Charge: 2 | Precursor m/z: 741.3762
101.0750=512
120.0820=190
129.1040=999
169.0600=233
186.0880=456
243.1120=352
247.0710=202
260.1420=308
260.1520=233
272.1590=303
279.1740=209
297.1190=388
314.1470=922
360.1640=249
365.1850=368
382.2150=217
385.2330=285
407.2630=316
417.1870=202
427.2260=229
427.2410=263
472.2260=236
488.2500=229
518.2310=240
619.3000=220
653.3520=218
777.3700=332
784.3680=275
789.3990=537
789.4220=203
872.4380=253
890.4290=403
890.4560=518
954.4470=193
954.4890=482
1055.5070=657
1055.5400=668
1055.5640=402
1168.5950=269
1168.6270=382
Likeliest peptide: ANQLTGLMDMKIF
How sure: 99%
Also possible: none
PTMs: none; Formula: C65H108N16O19S2; Monoisotopic mass: 1480.7418 Da; Species: Homo sapiens; Precursor neutral mass: 1480.738 Da; Residues whose order the peaks leave open: A1-N2, G6-L7, M8-M10, I12-F13
Peak annotations: b3 = 314.1470, y9 = 1055.5400, y8 = 954.4890, b2 = 186.0880, b3-NH3 = 297.1190, y3 = 407.2630, internal-LTG = 272.1590, y6 = 784.3680, y10 = 1168.5950, b2-NH3 = 169.0600, b4 = 427.2260, y2 = 279.1740, immonium F = 120.0820

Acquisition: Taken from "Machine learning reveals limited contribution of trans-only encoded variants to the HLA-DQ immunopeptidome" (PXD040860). The material is from Homo sapiens. Recorded for this sample: run type: fraction series; strain: IHW09063; material: HLA-homozygous B lymphoblastoid cells; medium: RPMI with 15% fetal bovine serum and sodium pyruvate; extract: HLA-DQ-bound peptides (SPVL3 antibody affinity eluate); fraction: RP-HPLC fraction 26. Data were acquired on peptides that had not been treated with a protease. Tandem mass spectra were obtained on TripleTOF 5600.